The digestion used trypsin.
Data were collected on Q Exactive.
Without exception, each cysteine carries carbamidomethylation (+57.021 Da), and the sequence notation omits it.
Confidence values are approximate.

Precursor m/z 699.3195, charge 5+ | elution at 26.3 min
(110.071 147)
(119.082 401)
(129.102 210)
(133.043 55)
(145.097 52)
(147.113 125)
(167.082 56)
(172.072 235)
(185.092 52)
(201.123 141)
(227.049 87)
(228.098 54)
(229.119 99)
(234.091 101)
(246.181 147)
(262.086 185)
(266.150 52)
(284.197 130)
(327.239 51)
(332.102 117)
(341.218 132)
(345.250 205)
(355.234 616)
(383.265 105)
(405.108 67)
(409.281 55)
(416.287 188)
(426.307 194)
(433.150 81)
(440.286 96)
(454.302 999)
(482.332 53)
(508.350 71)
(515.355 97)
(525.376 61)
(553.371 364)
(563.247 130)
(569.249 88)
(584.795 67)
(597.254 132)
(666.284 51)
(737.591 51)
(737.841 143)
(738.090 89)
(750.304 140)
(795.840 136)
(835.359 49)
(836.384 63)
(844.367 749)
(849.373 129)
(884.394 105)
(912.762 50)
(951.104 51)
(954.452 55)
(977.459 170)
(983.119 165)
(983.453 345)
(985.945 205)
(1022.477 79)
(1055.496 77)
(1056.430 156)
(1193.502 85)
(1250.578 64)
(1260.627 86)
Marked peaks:
569.249,y4
884.394,y7
1193.502,y10
597.254,y10++
795.840,y13++
844.367,y14++
563.247,y14+++
985.945,y17++
836.384,y22+++
983.119,y26+++
262.086,b2
433.150,b4
835.359,y14-H2O++
234.091,a2
332.102,int CGN
110.071,imm(H)
133.043,imm(C(cam))
983.453,y26+++ isotope
Rank 1: TCGNIPDLDHGDVKPSVPPYHHGDSVEFSCR (0.90)
Mods: only the fixed ones | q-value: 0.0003 | Neutral mass: 3491.561 Da | Stretches of unproven order: T1-C2, G3-N4, P6-D9, H10-K14, P15-V17, P19-H21, H22-D24, S25-E27, F28-R31